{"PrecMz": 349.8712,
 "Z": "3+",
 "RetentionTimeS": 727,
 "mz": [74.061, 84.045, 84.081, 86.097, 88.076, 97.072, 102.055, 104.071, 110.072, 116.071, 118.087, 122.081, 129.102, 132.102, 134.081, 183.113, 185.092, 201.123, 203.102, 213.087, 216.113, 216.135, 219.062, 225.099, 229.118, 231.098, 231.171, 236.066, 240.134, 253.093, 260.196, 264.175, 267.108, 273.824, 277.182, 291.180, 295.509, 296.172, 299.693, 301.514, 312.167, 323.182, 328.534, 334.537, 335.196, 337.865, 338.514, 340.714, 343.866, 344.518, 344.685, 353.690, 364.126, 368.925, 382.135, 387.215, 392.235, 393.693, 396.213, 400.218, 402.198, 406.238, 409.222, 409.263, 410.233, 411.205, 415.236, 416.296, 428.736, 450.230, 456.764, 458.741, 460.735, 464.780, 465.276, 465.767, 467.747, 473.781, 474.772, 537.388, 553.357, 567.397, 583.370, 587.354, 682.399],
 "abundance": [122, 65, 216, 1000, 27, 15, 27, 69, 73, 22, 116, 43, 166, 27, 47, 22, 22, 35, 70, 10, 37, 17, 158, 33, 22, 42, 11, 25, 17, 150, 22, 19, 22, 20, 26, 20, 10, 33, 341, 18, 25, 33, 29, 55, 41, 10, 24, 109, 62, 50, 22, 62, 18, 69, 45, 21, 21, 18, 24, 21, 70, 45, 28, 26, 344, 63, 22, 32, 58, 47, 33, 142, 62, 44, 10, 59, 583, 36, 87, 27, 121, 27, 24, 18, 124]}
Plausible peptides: {"TEKKDSKIV": "80%"}
Neutral mass: 1046.592 Da
Assigned peaks: [(74.061, "a1"), (84.045, "Imm-E-18"), (84.081, "Imm-K-17"), (86.097, "Imm-L/I"), (102.055, "Imm-E"), (118.087, "y1"), (203.102, "a2"), (213.087, "b2-18"), (231.098, "b2"), (231.171, "y2"), (343.866, "p-18^3"), (400.218, "b7-18^2"), (409.222, "b7^2"), (409.263, "y7^2"), (456.764, "b8-18^2"), (464.780, "y8-18^2"), (465.767, "b8^2"), (473.781, "y8^2")]

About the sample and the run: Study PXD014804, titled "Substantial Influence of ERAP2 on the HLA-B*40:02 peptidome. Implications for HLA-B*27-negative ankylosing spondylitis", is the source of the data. This one is from Homo sapiens. Recorded for this sample: strain: HMy2.C1R transfected with HLA-B*40:02; material: B lymphoblastoid cells; extract: HLA class I-bound peptides (W6/32 immunoaffinity, acid elution). Undigested sample; no protease applied. How were the spectra acquired? On Q Exactive, using HCD.